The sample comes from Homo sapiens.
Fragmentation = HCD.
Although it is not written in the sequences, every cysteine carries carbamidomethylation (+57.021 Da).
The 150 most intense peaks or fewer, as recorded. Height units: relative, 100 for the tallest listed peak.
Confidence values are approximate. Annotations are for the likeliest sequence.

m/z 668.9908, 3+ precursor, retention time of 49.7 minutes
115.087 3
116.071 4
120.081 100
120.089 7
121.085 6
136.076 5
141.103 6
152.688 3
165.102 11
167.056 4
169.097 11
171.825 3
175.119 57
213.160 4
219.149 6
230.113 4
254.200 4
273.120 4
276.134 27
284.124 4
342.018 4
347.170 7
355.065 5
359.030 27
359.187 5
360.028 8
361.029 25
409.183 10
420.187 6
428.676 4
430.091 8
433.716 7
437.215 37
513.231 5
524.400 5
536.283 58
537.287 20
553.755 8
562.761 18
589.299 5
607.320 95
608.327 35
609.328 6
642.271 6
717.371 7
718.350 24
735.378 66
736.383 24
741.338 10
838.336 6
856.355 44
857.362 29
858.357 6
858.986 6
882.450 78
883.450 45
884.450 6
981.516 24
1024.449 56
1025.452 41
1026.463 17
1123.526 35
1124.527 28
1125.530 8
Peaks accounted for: 175.119 y1 +R; 437.215 y3 +FD; 536.283 y4 +V; 607.320 y5 +A; 735.378 y6 +Q; 882.450 y7 +F; 981.516 y8 +V; 741.338 b7; 856.355 b8 +D; 1024.449 b10 +PA; 1123.526 b11 +V; 273.120 y2-NH3; 420.187 y3-NH3; 717.371 y6-H2O; 718.350 y6-NH3; 359.187 y6-H2O(2+); 141.103 int PA-CO; 169.097 int PA; 276.134 int FQ; 284.124 int DPA; 347.170 int FQA; 409.183 int HGVD; 120.081 immonium F; 121.085 immonium F iso1; 537.287 y4 iso1; 608.327 y5 iso1; 609.328 y5 iso2; 736.383 y6 iso1; 857.362 b8 iso1; 883.450 y7 iso1; 884.450 y7 iso2; 1025.452 b10 iso1; 1026.463 b10 iso2; 1124.527 b11 iso1; 1125.530 b11 iso2
Top candidate: GFDQHGVDPAVFQAVFDR, probability 99%
Modified residues: none
Formula: C91H129N25O27
Calculated mass: 2003.9490 Da
Mass error: +0.8 ppm
Cleavages seen: 9 of 17
Source protein: 5-hydroxytryptamine receptor 3C (HTR3C, Q8WXA8)
Location: 34-51
Species: Homo sapiens
Measured neutral mass: 2003.951 Da
Order taken from the database: G1-V7, P9-A10, F16-D17